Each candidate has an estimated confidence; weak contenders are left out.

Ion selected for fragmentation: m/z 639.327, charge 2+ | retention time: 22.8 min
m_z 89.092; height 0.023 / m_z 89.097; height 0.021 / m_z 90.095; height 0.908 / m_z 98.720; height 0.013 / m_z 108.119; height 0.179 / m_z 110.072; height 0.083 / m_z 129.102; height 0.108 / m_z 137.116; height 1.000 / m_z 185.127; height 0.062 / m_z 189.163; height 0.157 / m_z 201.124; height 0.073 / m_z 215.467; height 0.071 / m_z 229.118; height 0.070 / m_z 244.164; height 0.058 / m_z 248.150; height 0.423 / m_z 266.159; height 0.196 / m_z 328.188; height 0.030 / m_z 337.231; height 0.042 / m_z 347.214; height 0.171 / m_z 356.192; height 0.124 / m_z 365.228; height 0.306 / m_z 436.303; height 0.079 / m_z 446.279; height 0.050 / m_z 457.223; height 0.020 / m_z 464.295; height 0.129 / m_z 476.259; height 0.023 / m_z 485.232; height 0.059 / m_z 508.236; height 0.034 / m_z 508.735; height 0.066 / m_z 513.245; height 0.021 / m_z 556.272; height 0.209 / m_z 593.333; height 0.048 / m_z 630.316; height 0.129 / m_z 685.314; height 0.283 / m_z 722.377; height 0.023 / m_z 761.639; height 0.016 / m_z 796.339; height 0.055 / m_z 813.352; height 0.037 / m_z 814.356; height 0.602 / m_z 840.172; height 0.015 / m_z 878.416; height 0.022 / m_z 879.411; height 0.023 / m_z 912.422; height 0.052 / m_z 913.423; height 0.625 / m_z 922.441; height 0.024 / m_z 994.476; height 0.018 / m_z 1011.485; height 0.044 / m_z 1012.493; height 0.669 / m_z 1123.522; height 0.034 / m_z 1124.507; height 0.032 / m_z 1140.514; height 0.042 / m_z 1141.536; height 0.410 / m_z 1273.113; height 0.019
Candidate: K(+8)EVVEEAENGR(+10)
Assignment confidence: confident
Close rivals: none close
Calculated mass: 1276.6378 Da | Intensity explained: 61% | Cleavages seen: 9 of 10 | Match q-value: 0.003 | Taxon: Mus musculus | Precursor neutral mass: 1276.639 Da | Stretches of unproven order: N9-G10
Assignments: 185.13: y1+ | 201.12: internal EV-CO | 229.12: internal EV | 248.15: b2-H2O+ | 266.16: b2+ | 328.19: internal EVV | 337.23: a3+ | 347.21: b3-H2O+ | 356.19: y3+ | 365.23: b3+ | 436.30: a4+ | 464.30: b4+ | 485.23: y4+ | 556.27: y5+ | 593.33: b5+ | 630.32: parent-H2O++ | 685.31: y6+ | 722.38: b6+ | 796.34: y7-H2O+ | 814.36: y7+ | 913.42: y8+ | 994.48: y9-H2O+ | 1012.49: y9+ | 1123.52: y10-H2O+ | 1124.51: y10-NH3+ | 1141.54: y10+

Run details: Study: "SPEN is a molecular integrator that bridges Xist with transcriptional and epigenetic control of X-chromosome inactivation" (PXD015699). organism=Mus musculus. The proteins underwent trypsin digestion. The peptide ions were fragmented by HCD; the mass spectrometer was Q Exactive HF-X.